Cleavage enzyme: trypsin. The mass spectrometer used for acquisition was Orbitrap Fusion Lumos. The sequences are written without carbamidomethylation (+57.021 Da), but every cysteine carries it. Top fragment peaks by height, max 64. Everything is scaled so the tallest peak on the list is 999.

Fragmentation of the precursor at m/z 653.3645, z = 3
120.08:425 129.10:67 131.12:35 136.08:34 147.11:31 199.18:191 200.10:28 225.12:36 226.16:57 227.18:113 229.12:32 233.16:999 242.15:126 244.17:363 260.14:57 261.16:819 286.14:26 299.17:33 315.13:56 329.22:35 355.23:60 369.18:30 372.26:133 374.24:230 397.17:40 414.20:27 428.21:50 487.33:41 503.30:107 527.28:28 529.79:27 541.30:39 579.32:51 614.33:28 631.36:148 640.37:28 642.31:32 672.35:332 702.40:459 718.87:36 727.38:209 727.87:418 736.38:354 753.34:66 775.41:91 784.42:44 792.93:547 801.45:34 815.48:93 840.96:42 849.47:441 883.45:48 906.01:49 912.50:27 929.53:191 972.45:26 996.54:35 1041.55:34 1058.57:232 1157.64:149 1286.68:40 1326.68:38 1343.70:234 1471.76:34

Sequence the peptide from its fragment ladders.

For the precursor at m/z 653.3645 in charge state 3+, the neutral mass is 1957.072 Da.

The y series goes from the C-terminus, and its starting value is water plus a proton (19.018):
y1 147.11: +128.09 = K
y2 244.17: +97.06 = P
y3 372.26: +128.09 = K
y4 503.30: +131.04 = M
y5 631.36: +128.06 = Q
y6 702.40: +71.04 = A
y7 815.48: +113.08 = L/I
y8 929.53: +114.05 = N
y9 1058.57: +129.04 = E
y10 1157.64: +99.07 = V
y11 1286.68: +129.04 = E
y12 1343.70: +57.02 = G
y13 1471.76: +128.06 = Q
Last y ion to MH+: 486.32 = a gap that this step does not resolve

b series, reading in from the N-terminus, initial value a proton (1.007):
b2 261.16: +260.15 = a gap consistent with F + L/I
b3 374.24: +113.08 = L/I
b4 487.33: +113.09 = L/I
b? 801.45: +314.12 = a gap consistent with Q + W

So far the sequence reads <gap 260.15>LLQGEVENLAQMKPK, with masses in place of the unread parts. Each L may be isoleucine.

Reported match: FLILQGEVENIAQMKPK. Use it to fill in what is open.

Gap 260.15 -> FL (260.152)
Its calculated mass is 1957.071 Da, and the precursor gives 1957.072.

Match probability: 0.99
Fragment assignments: {"147.11": "y1", "244.17": "y2", "372.26": "y3", "503.30": "y4", "631.36": "y5", "702.40": "y6", "815.48": "y7", "929.53": "y8", "1058.57": "y9", "529.79": "y9(2+)", "1157.64": "y10", "579.32": "y10(2+)", "1286.68": "y11", "1343.70": "y12", "672.35": "y12(2+)", "1471.76": "y13", "736.38": "y13(2+)", "792.93": "y14(2+)", "849.47": "y15(2+)", "906.01": "y16(2+)", "261.16": "b2", "374.24": "b3", "487.33": "b4", "801.45": "b7", "129.10": "y1-H2O", "226.16": "y2-H2O", "355.23": "y3-NH3", "614.33": "y5-NH3", "912.50": "y8-NH3", "1041.55": "y9-NH3", "1326.68": "y12-NH3", "727.38": "y13-H2O(2+)", "727.87": "y13-NH3(2+)", "840.96": "y15-NH3(2+)", "784.42": "b7-NH3", "233.16": "a2", "199.18": "internal LI-CO", "200.10": "internal AQ", "227.18": "internal LI", "229.12": "internal EV", "242.15": "internal LQ", "260.14": "internal MK", "286.14": "internal GEV", "299.17": "internal LQG", "315.13": "internal QGE", "414.20": "internal QGEV", "428.21": "internal LQGE", "120.08": "Imm-F"}